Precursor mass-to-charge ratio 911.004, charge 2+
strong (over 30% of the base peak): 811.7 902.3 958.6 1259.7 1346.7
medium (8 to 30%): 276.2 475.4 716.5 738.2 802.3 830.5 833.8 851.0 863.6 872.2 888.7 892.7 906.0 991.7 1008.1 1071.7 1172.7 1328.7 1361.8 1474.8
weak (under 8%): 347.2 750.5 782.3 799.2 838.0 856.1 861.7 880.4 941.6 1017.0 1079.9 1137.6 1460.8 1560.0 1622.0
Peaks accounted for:
716.5 → y6
830.5 → y7
958.6 → y8
1071.7 → y9
1172.7 → y10
1259.7 → y11
1346.7 → y12
1474.8 → y13
738.2 → y13^2
1622.0 → y14
811.7 → y14^2
347.2 → b3
475.4 → b4
750.5 → b7
863.6 → b8
991.7 → b9
1361.8 → b12
1460.8 → b13
1560.0 → b14
941.6 → y8-17
1328.7 → y12-18
838.0 → y15-18^2
902.3 → precursor-18^2
Proposed sequence: KAFKSSTIQNQQVVSR, 99%
Theoretical neutral mass: 1819.9904 Da; Share of listed intensity explained: 77%; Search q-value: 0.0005; From protein: Wiskott-Aldrich syndrome protein family member (LOC110074267, A0ABM5EVC0); Position in protein: 99-114; Taxon: Pogona vitticeps; Observed mass: 1819.993 Da; Residues the ladder does not order: K1-A2, S15-R16

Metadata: Sample organism: Pogona vitticeps. Digestion of the proteins employed trypsin. Instrument of acquisition: Orbitrap Fusion Lumos. MS2 resolution: low (0.5 m/z tolerance).